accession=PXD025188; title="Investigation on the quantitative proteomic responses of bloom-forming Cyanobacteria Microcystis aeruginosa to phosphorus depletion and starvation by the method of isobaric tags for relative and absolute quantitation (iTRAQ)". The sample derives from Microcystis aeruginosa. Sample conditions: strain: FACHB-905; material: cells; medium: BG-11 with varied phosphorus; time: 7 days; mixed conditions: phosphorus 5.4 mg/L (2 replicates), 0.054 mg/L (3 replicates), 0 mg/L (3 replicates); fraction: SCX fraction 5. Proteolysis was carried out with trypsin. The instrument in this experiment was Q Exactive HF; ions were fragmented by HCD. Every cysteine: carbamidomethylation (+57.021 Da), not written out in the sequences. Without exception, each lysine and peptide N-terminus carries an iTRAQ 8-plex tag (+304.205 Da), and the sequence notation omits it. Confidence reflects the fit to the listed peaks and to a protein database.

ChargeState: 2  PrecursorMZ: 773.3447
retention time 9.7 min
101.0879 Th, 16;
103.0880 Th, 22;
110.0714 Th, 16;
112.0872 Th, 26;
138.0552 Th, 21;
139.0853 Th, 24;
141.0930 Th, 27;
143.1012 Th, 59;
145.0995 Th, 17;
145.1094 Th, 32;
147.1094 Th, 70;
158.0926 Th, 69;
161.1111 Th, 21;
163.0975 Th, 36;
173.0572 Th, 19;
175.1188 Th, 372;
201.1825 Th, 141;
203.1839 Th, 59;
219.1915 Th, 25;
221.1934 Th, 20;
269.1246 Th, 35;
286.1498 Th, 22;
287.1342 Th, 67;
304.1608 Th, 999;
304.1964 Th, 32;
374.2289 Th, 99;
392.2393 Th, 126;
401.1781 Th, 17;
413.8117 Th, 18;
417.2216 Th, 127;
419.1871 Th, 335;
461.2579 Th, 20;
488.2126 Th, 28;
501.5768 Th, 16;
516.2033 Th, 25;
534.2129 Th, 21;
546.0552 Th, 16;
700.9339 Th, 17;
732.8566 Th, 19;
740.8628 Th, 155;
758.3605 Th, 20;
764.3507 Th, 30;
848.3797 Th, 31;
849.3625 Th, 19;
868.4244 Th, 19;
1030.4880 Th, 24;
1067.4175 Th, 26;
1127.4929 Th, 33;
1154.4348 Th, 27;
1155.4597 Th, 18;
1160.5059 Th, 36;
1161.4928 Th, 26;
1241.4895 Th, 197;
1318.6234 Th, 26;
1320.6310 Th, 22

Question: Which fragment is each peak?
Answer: y2 304.1608, y1 175.1188, y3 419.1871, b1 392.2393, y1-NH3 158.0926, y2-NH3 287.1342, b10 1127.4929, precursor-H2O²⁺ 764.3507, y12 1154.4348, imm R-NH3 112.0872, y11 1067.4175, y4-H2O 516.2033, y2-H2O 286.1498, y4 534.2129, b2-H2O 461.2579, b7 868.4244, y3-H2O 401.1781

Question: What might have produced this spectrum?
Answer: SSGSGTSGSN(+0.98)DER 0.99

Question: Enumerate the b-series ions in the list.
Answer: b1, b7 and b10.

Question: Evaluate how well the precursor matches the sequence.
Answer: Compared with the calculated m/z (773.3501), the error amounts to -7.0 ppm.

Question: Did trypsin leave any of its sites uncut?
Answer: None were missed.

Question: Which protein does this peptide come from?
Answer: ATP-dependent zinc metalloprotease FtsH (ftsH, B0JLZ6), residues 313 to 325.